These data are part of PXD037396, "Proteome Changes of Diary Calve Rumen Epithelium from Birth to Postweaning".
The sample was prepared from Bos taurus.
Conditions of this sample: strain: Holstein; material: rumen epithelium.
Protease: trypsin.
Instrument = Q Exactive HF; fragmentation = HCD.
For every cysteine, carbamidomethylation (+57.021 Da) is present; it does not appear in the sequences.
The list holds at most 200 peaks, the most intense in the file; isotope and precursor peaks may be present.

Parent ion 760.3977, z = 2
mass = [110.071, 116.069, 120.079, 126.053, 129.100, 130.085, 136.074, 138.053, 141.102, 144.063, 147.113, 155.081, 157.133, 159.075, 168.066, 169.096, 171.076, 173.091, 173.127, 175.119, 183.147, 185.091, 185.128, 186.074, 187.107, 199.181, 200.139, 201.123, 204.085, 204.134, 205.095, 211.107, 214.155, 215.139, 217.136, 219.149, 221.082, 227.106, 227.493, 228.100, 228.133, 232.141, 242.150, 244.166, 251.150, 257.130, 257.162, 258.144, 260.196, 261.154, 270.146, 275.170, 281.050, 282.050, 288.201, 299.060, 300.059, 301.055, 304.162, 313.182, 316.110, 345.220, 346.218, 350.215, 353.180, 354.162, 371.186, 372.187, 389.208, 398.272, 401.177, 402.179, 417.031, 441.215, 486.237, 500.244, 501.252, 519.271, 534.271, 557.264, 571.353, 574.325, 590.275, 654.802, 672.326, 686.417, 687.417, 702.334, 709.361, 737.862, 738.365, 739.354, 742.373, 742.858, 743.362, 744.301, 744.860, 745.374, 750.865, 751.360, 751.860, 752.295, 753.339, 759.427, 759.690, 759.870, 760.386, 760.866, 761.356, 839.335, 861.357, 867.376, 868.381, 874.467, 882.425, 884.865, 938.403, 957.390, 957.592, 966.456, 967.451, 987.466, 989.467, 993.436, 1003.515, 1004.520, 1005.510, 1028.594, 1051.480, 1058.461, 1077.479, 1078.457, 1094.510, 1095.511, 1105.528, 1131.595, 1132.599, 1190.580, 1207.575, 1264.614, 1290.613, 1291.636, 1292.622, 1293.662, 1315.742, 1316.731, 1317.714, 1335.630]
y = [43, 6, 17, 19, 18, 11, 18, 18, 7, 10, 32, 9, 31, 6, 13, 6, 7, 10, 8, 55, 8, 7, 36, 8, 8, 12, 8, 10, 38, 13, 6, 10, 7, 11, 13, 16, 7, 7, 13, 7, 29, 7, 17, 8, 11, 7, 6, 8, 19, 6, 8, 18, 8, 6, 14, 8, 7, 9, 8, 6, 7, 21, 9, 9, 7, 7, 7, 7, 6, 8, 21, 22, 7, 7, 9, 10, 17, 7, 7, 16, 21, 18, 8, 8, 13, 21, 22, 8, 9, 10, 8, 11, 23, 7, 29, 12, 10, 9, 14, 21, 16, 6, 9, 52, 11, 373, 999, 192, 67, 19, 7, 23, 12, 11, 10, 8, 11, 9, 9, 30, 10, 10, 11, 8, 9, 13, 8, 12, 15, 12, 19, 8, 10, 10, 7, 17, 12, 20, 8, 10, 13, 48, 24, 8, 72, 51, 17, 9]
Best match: ALAGLQVNYDEAQK, very likely, 90%
Modified residues: none | Calculated mass: 1518.7678 Da | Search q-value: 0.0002 | Source protein: Family with sequence similarity 185 member A (FAM185A, G3MX48) | Residues: 107-120
Interpreted peaks: prec++ 760.39; b(2) 185.13; y(1) 147.11; a(2) 157.13; y(8) 966.46; y(7) 867.38; y(10)-NH3 1190.58; y(9)-NH3 1077.48; imm Y 136.07; y(1)-H2O 129.10; y(2) 275.17; y(7) M+1 868.38; y(1)-NH3 130.09; y(9) 1094.51; y(11) 1264.61; y(9) M+1 1095.51; y(12) 1335.63; y(6) 753.34; y(5) 590.28; y(10) 1207.58; y(2)-NH3 258.14; b(4) 313.18; y(2)-H2O 257.16